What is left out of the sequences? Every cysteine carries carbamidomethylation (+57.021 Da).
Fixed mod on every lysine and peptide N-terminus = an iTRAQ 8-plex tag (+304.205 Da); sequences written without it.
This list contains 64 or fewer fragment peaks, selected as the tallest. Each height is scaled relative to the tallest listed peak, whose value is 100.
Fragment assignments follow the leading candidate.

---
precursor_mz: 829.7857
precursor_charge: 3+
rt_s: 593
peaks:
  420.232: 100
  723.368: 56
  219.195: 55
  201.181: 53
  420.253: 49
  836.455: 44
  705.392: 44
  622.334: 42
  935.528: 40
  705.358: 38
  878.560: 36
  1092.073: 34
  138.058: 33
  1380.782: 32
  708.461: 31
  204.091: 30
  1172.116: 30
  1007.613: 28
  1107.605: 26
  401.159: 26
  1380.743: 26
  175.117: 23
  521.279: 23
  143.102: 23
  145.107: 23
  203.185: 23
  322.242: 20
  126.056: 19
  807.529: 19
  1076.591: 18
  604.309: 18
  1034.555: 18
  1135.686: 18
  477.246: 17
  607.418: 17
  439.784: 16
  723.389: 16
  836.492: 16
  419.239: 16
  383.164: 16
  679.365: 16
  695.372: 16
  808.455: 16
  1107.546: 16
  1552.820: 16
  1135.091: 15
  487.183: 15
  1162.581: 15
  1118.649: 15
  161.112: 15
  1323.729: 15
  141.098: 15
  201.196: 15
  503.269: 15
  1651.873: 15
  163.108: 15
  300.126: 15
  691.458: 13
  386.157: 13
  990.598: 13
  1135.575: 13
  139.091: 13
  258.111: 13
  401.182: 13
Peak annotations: y1 (175.117), y2 (607.418), y3 (708.461), y4 (807.529), y5 (878.560), y5^2 (439.784), y6 (1007.613), y7 (1135.686), y9 (1323.729), y10 (1380.782), y12 (1552.820), y13 (1651.873), y17^2 (1034.555), b1 (420.232), b2 (521.279), b3 (622.334), b4 (723.389), b5 (836.455), b6 (935.528), b8 (1107.605), y6-NH3 (990.598), y7-NH3 (1118.649), b2-H2O (503.269), b3-H2O (604.309), b4-H2O (705.358)
Assignment: DTTTIVGDGSTQEAVTKR
Reliability: almost certain
Modified residues: only the fixed ones
Elemental formula: C90[13C]14H179N29[15N]2O38
Precursor error: -3.4 ppm
Explained intensity: 43%
Bond coverage: 15 of 17
Neutral mass: 2486.335 Da

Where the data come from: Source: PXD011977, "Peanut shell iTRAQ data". The sample was sourced from Arachis hypogaea. Conditions of this sample: run type: fraction series; material: shell; extract: high-pH reversed-phase peptide fraction; itraq channels: mixed treatment conditions. Proteolysis was carried out with trypsin. Mass spectrometer: TripleTOF 5600.